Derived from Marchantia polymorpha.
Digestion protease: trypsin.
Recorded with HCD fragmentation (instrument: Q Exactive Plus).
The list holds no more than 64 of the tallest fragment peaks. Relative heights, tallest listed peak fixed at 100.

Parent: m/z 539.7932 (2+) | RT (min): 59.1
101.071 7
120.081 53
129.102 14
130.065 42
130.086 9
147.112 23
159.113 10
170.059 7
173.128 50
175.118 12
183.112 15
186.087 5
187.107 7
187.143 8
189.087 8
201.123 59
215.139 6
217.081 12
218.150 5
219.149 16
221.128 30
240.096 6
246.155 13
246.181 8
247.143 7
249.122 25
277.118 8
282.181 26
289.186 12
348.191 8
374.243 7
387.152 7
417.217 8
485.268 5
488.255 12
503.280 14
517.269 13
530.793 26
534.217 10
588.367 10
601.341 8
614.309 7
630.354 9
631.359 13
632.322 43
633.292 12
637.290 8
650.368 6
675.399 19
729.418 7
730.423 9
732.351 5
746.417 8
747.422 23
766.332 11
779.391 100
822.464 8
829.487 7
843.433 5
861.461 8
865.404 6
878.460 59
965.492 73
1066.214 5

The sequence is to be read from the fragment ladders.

Precursor record: m/z 539.7932 | charge 2+ | neutral mass 1077.572 Da.

y ladder, starting at 19.018 for water plus a proton, read from the C-terminus:
y1 147.112: +128.094 = K
y2 246.181: +99.069 = V
y3 374.243: +128.062 = Q
y4 503.280: +129.037 = E
y5 632.322: +129.042 = E
y6 779.391: +147.069 = F
y7 878.460: +99.069 = V
y8 965.492: +87.032 = S
Remaining mass between the last y ion and MH+: 113.09 = L/I

Matched to ISVFEEQVK, 1077.571 Da calc. Telling L from I takes more than these masses.

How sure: 0.99
Fragment ions: y1 = 147.11; y2 = 246.18; y3 = 374.24; y4 = 503.28; y5 = 632.32; y6 = 779.39; y7 = 878.46; y8 = 965.49; b2 = 201.12; y1-H2O = 129.10; y1-NH3 = 130.09; y4-H2O = 485.27; y5-H2O = 614.31; b2-H2O = 183.11; b3-H2O = 282.18; a2 = 173.13; int SV-CO = 159.11; int SV = 187.11; int VF-CO = 219.15; int VF = 247.14; int FE-CO = 249.12; int FE = 277.12; int EEQ = 387.15; int FEEQ = 534.22; imm Q = 101.07; imm F = 120.08